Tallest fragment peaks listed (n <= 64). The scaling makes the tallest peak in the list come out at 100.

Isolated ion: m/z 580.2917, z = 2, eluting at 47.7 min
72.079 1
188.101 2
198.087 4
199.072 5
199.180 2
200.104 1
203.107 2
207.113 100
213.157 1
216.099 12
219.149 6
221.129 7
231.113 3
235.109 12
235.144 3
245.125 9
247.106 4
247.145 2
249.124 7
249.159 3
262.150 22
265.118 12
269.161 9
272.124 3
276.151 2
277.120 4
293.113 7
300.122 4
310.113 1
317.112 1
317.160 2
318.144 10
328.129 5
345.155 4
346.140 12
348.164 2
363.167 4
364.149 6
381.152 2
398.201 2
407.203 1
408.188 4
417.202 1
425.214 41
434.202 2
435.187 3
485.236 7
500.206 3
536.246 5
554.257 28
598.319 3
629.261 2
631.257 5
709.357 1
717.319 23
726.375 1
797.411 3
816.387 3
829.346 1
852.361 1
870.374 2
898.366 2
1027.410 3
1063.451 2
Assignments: {"188.101": "a2+", "198.087": "b2-H2O+", "199.072": "b2-NH3+", "216.099": "b2+", "269.161": "y2+", "345.155": "b3-H2O+", "346.140": "b3-NH3+", "363.167": "b3+", "398.201": "y3+", "434.202": "b4+", "485.236": "y4+", "598.319": "y5+", "709.357": "y6-NH3+", "726.375": "y6+", "797.411": "y7+"}
Match: NTFAQLSELH
Confidence: 99%
Modified residues: none; Theoretical neutral mass: 1158.5669 Da; Precursor mass error: +1.6 ppm; Matched intensity: 16%; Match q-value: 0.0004; Neutral mass: 1158.569 Da; Order not shown by the fragments: N1-T2, L9-H10

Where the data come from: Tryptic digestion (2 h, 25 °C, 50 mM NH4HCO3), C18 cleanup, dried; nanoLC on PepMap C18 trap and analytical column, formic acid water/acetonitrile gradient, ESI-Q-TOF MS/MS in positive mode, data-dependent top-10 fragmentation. The sample: extract: tryptic peptide digest. The enzyme used for digestion was trypsin. Instrument used: timsTOF HT.